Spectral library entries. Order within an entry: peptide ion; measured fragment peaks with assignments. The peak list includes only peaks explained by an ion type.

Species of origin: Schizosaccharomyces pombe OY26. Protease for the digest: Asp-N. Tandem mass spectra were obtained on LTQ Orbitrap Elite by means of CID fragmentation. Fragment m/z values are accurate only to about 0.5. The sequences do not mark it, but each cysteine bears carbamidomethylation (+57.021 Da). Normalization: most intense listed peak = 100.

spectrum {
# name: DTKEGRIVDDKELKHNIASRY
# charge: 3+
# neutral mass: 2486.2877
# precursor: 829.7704
m/z	Height	ion
430.77	11.51	y7(2+)
606.97	10.35	y10-18(2+)
609.41	13.24	y5
616.15	8.22	y10(2+)
629.51	5.90	b11(2+)
680.32	55.71	y11(2+)
694.21	14.81	b12(2+)
715.05	7.89	y18(3+)
723.30	45.92	y6
724.36	21.15	y6 isotope
737.54	53.76	y12(2+)
741.41	8.37	b13-18(2+)
750.41	25.00	b13(2+)
769.53	54.59	b20(3+)
794.95	7.54	y13(2+)
843.44	6.63	y7-17
860.43	100.00	y7
861.43	44.36	y7 isotope
874.03	24.37	b15-18(2+)
899.45	16.96	b8
900.48	8.56	b8 isotope
988.52	20.95	y8
989.57	7.54	y8 isotope
997.00	18.26	b17(2+)
1014.45	46.83	b9
1015.49	25.39	b9 isotope
1101.50	11.28	y9
1102.56	7.70	y9 isotope
1129.46	36.57	b10
1130.53	17.86	b10 isotope
1386.71	5.95	b12
}
Reliability: 99%

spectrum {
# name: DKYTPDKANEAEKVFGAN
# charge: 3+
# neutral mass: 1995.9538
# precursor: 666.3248
m/z	Height	ion
226.04	13.11	b2-18
389.15	12.60	b3-18
407.24	9.75	b3
408.22	9.78	y4
508.22	21.81	b4
509.22	7.81	b4 isotope
575.28	9.48	y11(2+)
628.37	39.60	y17(3+)
639.45	9.60	y12(2+)
745.76	80.76	b13(2+) or y14(2+)
764.39	12.20	y7
796.08	78.56	y15(2+)
835.45	15.72	y8
836.41	9.34	y8 isotope
869.26	61.72	b15(2+)
877.85	100.00	y16(2+)
933.15	36.74	b17(2+)
964.46	6.49	y9
1132.58	6.51	y11-17
}
Reliability: 99%

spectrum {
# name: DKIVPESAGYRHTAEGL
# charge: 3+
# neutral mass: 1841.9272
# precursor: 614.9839
m/z	Height	ion
226.05	10.24	b2-18
244.04	5.43	b2
339.16	5.38	b3-18
357.23	8.69	b3
456.26	9.16	b4
552.54	13.12	b15(3+)
571.61	18.30	b16(3+)
576.87	24.93	y16(3+)
581.29	7.18	y11(2+)
627.22	4.31	y6
645.83	5.10	y12(2+)
677.70	8.03	b12(2+)
694.62	100.00	y13(2+)
728.23	8.04	b13(2+)
744.26	63.28	y14(2+)
763.71	14.21	b14(2+)
800.81	52.88	y15(2+)
}
Reliability: 99%